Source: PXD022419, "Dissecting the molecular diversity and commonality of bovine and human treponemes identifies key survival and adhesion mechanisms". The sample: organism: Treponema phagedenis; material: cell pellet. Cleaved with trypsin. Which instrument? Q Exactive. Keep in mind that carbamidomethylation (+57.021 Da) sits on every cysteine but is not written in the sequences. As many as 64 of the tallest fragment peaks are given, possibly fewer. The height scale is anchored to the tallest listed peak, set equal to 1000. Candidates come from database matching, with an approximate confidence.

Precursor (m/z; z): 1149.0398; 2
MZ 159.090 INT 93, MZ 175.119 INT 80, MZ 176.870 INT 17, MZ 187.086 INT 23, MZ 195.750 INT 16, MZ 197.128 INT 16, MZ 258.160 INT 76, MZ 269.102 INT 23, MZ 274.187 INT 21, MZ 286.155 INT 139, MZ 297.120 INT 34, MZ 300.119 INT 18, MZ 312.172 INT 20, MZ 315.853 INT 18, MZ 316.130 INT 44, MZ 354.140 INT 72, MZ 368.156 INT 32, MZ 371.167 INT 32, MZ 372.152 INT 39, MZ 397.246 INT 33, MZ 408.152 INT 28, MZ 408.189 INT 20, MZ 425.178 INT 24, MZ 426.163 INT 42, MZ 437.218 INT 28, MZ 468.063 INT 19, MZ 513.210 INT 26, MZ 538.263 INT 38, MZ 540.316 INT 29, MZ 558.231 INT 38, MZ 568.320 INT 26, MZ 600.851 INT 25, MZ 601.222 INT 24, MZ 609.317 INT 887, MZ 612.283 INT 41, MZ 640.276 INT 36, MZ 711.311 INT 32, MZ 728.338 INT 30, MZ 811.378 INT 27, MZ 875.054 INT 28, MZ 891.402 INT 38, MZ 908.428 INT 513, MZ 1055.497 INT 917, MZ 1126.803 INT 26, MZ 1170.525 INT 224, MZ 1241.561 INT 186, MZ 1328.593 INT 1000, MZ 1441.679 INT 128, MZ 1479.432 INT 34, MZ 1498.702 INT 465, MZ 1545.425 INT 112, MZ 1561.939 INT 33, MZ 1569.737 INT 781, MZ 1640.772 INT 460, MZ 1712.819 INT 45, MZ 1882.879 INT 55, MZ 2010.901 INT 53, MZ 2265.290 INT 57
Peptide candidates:
1. VWEGNAAAGISADFPSDGMFVR: 0.99
Modifications: none | Monoisotopic mass: 2296.0583 Da | Matched intensity: 85%
Ions assigned:
1328.593: y12
1055.497: y9
609.317: y5
1569.737: y15
908.428: y8
1498.702: y14
1640.772: y16
1170.525: y10
1241.561: y11
286.155: b2
1441.679: y13
159.090: immonium W
175.119: y1
258.160: a2
1882.879: y19
316.130: int WE
612.283: y11-H2O++
372.152: int EGNA
891.402: y8-NH3
640.276: b6-NH3
711.311: b7-NH3
728.338: b7
811.378: y7
274.187: y2
300.119: int PSD